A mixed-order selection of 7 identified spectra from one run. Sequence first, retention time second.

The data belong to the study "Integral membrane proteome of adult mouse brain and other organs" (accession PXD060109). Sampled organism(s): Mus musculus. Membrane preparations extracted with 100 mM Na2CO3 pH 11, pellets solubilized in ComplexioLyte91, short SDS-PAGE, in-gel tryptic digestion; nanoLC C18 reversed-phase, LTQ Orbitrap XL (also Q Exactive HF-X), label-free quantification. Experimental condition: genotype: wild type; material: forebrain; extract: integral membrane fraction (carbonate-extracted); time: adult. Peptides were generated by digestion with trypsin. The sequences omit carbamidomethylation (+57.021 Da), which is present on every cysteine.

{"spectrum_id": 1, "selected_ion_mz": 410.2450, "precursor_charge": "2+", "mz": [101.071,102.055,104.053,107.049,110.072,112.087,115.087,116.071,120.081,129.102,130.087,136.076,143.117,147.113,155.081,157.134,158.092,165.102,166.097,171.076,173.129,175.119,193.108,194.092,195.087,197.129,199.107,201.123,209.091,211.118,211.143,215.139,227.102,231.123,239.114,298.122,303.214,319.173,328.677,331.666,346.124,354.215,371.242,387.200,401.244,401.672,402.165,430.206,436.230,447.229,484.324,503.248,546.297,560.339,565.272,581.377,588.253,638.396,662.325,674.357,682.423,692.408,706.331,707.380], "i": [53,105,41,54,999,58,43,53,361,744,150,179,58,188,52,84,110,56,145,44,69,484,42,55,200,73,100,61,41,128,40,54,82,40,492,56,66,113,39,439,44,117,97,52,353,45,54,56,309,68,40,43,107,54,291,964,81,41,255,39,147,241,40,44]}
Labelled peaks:
110.072  immonium H
112.087  immonium R-17
158.092  y1-17
175.119  y1
197.129  PV internal
199.107  TP internal
211.118  a2
211.143  PL internal
239.114  b2
354.215  y3-17
371.242  y3
401.244  precursor-18(2+)
484.324  y4
581.377  y5
682.423  y6
Suggested sequence: HTPLPVR
Probability: 0.99
tR = 33.2 min

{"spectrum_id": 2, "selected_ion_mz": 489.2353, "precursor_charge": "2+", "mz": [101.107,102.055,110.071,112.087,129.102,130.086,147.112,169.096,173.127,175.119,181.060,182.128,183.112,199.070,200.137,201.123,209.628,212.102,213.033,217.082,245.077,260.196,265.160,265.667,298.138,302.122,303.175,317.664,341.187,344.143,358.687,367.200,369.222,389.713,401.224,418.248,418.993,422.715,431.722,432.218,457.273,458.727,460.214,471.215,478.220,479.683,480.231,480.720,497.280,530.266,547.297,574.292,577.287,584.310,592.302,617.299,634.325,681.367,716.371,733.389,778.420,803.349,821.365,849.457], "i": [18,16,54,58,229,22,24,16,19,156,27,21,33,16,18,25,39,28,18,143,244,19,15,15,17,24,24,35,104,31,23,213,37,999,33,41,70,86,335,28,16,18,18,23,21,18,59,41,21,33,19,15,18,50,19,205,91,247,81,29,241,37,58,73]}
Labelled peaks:
102.055  immonium E
112.087  immonium R-17
175.119  y1
217.082  a2
245.077  b2
317.664  y5(2+)
344.143  b3
358.687  y6-17(2+)
367.200  y6(2+)
401.224  y3-17
418.248  y3
422.715  y7-18(2+)
431.722  y7(2+)
460.214  SESR internal
480.231  precursor-18(2+)
480.720  precursor-17(2+)
530.266  y4-17
547.297  y4
617.299  y5-17
634.325  y5
716.371  y6-17
733.389  y6
803.349  b7
Suggested sequence: DEVSESRR
Probability: 0.99
tR = 16.5 min

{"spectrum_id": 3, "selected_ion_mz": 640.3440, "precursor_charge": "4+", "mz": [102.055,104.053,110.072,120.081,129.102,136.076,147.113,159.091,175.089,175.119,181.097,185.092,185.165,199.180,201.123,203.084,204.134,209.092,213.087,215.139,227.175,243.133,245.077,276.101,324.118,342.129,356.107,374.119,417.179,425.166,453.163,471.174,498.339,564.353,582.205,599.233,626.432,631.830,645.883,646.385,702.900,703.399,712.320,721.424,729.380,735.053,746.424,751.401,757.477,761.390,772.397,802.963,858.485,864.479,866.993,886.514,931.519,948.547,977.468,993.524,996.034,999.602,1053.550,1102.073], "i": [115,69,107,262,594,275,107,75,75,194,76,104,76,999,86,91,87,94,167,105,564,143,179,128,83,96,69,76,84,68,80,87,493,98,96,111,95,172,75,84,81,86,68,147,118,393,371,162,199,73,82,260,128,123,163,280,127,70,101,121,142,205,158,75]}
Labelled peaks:
102.055  immonium E
104.053  immonium M
136.076  immonium Y
175.119  y1
185.092  PD-28 internal
199.180  a2
201.123  LS internal
213.087  PD internal
215.139  LE-28 internal
227.175  b2
243.133  LE internal
245.077  DE internal
324.118  EPD-18 internal
342.129  EPD internal
356.107  DEE-18 internal
374.119  DEE internal
471.174  EPDE internal
498.339  y4
564.353  y9(2+)
599.233  PDEEQ internal
626.432  y5
645.883  y10(2+)
646.385  y10(2+)+i
702.900  y11(2+)
703.399  y11(2+)+i
735.053  y18(3+)
746.424  y12(2+)
757.477  y6
802.963  y13(2+)
858.485  y14-17(2+)
866.993  y14(2+)
886.514  y7
931.519  y15(2+)
996.034  y16(2+)
999.602  y8
1053.550  y17(2+)
1102.073  y18(2+)
Suggested sequence: LLEPDEEQLSNYKLEMKPLLR
Probability: 0.99
tR = 112.4 min

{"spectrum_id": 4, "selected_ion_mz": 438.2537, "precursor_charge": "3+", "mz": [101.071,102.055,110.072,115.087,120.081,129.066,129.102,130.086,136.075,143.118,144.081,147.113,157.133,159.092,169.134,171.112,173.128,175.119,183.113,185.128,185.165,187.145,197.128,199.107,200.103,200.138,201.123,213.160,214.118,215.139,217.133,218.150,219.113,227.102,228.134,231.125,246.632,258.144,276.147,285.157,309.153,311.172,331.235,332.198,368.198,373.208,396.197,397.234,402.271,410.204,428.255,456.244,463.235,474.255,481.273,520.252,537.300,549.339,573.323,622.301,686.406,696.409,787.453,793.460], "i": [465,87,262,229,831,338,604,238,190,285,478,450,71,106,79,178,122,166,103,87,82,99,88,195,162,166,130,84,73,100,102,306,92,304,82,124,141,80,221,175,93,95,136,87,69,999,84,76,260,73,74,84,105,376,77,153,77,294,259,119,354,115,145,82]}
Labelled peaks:
101.071  a2
102.055  immonium E
129.066  b2
129.102  y1-18
130.086  y1-17
147.113  y1
200.103  b3
258.144  y2-18
285.157  AVN internal
373.208  y3
456.244  y4-18
474.255  y4
573.323  y5
686.406  y6
787.453  y7
Suggested sequence: GAAVNLTLVTPEK
Probability: 0.99
tR = 86.2 min

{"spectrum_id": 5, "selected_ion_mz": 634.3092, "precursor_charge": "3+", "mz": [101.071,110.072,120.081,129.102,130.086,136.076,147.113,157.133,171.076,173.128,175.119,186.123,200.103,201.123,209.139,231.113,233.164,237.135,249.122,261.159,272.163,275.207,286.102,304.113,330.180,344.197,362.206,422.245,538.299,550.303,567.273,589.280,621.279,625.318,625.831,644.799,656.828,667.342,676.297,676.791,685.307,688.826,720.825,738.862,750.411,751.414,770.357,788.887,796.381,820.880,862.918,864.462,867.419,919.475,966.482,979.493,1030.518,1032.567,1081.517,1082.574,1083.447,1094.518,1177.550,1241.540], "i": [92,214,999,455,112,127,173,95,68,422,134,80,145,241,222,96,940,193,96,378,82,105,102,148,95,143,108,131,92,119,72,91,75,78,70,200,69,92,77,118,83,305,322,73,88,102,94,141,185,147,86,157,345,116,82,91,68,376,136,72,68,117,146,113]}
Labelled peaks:
101.071  immonium Q
120.081  immonium F
129.102  y1-18
130.086  y1-17
147.113  y1
173.128  TV-28 internal
200.103  AQ internal
201.123  TV internal
231.113  FT-18 internal
233.164  a2
249.122  FT internal
261.159  b2
275.207  y2
344.197  b3-18
362.206  b3
422.245  y3
550.303  y4
589.280  y10-64(2+)
621.279  y10(2+)
676.297  y11-18(2+)
676.791  y11-17(2+)
685.307  y11(2+)
688.826  y12-64(2+)
720.825  y12(2+)
750.411  y6
770.357  y13(2+)
788.887  y14-64(2+)
820.880  y14(2+)
864.462  y7
979.493  y8
1030.518  y9-64
1094.518  y9
1177.550  y10-64
1241.540  y10
Suggested sequence: IFTVAQM[+15.9949]DDNSIQM[+15.9949]KK
Probability: 0.99
tR = 60.6 min

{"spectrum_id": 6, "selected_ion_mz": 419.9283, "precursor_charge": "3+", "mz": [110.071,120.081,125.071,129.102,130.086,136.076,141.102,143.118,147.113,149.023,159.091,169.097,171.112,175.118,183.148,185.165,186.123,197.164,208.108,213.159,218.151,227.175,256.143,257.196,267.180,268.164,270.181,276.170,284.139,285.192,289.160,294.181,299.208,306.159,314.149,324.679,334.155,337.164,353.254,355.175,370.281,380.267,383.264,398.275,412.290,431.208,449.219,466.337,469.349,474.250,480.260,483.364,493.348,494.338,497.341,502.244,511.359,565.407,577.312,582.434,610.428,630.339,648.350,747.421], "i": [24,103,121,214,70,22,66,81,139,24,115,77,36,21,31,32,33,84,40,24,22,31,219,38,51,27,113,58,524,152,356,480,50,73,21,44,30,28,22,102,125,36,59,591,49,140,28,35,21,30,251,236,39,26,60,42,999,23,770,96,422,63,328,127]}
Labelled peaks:
120.081  immonium F
129.102  y1-18
130.086  y1-17
143.118  VA-28 internal
147.113  y1
159.091  immonium W
169.097  b2-17
171.112  VA internal
185.165  VL-28 internal
186.123  b2
213.159  VL internal
227.175  LL internal
256.143  PW-28 internal
257.196  a3
267.180  b3-18
268.164  b3-17
270.181  GVL internal
276.170  y2-18
284.139  PW internal
285.192  b3
289.160  y4(2+)
294.181  y2
306.159  WF-28 internal
324.679  y5(2+)
334.155  WF internal
355.175  APW internal
370.281  a4
380.267  b4-18
383.264  GVLL internal
398.275  b4
431.208  PWF internal
480.260  y3
483.364  a5
493.348  b5-18
494.338  b5-17
502.244  APWF internal
511.359  b5
577.312  y4
582.434  a6
610.428  b6
648.350  y5
747.421  y6
Suggested sequence: KGVLLVAPWFK
Probability: 0.99
tR = 115.3 min

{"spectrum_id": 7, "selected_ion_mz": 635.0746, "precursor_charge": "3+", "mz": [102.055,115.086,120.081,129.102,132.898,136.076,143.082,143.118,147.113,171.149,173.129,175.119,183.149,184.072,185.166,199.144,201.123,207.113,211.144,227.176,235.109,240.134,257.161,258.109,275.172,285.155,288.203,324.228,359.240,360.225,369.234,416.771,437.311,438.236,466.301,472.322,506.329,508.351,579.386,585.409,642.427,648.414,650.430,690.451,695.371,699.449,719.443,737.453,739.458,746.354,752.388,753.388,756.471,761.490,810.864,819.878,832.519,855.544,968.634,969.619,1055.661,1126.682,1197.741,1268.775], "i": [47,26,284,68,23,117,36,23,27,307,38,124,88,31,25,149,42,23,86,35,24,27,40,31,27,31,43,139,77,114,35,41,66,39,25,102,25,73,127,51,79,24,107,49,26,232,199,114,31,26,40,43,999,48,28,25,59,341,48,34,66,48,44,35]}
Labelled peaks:
115.086  AA-28 internal
143.082  AA internal
171.149  a2
173.129  SL-28 internal
175.119  y1
183.149  PI-28 internal
199.144  b2
201.123  SL internal
211.144  PI internal
227.176  IL internal
285.155  GGGL internal
288.203  y2
324.228  PIL internal
359.240  y3
437.311  PILL internal
472.322  y4
508.351  PILLA internal
579.386  PILLAA internal
585.409  y5
642.427  y6
699.449  y7
739.458  y8-17
756.471  y8
855.544  y9
968.634  y10
1055.661  y11
1126.682  y12
1197.741  y13
1268.775  y14
Suggested sequence: VVPILLAAASLVGGGLIALR
Probability: 0.99
tR = 153.0 min